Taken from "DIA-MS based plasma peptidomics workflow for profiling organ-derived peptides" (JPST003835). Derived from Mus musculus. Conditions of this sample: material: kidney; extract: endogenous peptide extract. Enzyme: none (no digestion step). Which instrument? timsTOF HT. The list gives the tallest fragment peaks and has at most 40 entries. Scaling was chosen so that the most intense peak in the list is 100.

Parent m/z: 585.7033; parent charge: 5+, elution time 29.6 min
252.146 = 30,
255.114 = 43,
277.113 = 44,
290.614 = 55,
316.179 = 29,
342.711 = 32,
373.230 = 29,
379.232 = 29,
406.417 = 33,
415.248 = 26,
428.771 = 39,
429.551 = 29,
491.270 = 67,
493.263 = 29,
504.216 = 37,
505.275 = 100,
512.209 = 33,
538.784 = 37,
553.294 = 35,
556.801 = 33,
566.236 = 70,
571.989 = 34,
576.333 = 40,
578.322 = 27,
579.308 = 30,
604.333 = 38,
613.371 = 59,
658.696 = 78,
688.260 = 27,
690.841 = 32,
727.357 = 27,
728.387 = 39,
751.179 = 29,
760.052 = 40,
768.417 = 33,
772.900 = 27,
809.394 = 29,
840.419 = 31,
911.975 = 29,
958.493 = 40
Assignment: QRAKVAMSHFEPSEYIRYDLLEKN (prob. 0.60)
Precursor neutral mass: 2923.480 Da
Peak annotations: 252.146: y4^2, 728.387: y11^2, 958.493: y15^2, 505.275: b9^2, 768.417: b7-NH3